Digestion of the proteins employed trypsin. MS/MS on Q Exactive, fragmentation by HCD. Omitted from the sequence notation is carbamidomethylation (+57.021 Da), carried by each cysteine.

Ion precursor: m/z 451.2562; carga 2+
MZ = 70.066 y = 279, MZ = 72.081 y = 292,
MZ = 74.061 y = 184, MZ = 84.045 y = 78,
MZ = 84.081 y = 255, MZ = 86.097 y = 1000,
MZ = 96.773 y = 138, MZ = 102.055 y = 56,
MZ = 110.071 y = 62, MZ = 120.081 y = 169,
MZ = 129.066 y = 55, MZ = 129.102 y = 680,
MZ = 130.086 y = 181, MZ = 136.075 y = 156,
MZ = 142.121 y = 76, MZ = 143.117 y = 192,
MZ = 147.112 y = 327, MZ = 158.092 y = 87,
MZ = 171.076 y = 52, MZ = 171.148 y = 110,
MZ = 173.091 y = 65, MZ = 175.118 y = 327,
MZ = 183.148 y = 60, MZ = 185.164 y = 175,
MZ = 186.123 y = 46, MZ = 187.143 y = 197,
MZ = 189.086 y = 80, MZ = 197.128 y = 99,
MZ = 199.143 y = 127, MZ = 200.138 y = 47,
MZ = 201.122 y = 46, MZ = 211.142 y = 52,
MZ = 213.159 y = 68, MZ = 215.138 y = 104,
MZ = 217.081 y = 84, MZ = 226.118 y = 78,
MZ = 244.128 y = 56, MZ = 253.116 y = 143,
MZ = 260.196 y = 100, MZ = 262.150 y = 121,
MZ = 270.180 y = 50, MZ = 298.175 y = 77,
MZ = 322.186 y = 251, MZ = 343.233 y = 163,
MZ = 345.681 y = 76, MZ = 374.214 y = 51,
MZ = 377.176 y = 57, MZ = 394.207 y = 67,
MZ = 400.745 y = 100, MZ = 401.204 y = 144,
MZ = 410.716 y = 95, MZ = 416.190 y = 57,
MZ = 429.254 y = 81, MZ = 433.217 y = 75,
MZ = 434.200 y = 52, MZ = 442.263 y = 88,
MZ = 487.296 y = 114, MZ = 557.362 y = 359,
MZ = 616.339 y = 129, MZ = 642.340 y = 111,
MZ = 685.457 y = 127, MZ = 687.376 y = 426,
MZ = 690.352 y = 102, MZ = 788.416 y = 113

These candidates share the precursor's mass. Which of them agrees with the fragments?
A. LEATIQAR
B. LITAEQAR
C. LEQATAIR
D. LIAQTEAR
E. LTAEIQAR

LTAEIQAR, labeled E.

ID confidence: 0.99
Peak annotations:
| m/z | ion |
|---|---|
| 86.097 | immonium L/I |
| 687.376 | y6 |
| 175.118 | y1 |
| 187.143 | a2 |
| 74.061 | immonium T |
| 616.339 | y5 |
| 487.296 | y4 |
| 788.416 | y7 |
| 215.138 | b2 |
| 197.128 | b2-H2O |
| 158.092 | y1-NH3 |
| 84.045 | immonium E-H2O |
| 102.055 | immonium E |
| 374.214 | y3 |